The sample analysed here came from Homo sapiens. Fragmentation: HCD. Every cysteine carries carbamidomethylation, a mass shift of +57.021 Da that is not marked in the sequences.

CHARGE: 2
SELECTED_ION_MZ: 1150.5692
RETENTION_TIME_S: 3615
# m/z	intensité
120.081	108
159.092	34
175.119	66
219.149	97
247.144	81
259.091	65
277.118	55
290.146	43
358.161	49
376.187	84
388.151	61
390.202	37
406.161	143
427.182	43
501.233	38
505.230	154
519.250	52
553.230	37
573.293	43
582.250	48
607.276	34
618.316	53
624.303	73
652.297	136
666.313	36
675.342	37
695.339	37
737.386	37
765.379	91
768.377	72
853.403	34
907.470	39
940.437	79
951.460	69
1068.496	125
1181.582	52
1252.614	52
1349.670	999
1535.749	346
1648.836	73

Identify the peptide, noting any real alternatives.
FVEEFIWPAIQSSALYEDR [0.99]

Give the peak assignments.
120.081 (imm. F), 159.092 (imm. W), 175.119 (y1), 219.149 (a2), 247.144 (b2), 259.091 (int. EE), 277.118 (int. EF), 290.146 (y2), 358.161 (int. VEE), 376.187 (b3), 388.151 (int. EEF-H2O), 390.202 (int. EFI), 406.161 (int. EEF), 505.230 (b4), 582.250 (y4), 624.303 (a5), 652.297 (b5), 675.342 (y12^2), 695.339 (y5), 737.386 (a6), 765.379 (b6), 768.377 (y13^2), 853.403 (y7), 940.437 (y8), 951.460 (b7), 1068.496 (y9), 1181.582 (y10), 1252.614 (y11), 1349.670 (y12), 1535.749 (y13), 1648.836 (y14)

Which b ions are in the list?
b2, b3, b4, b5, b6 and b7.

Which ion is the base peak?
At m/z 1349.670 the ion is y12, which denotes the last 12 residues (PAIQSSALYEDR), charge 1+.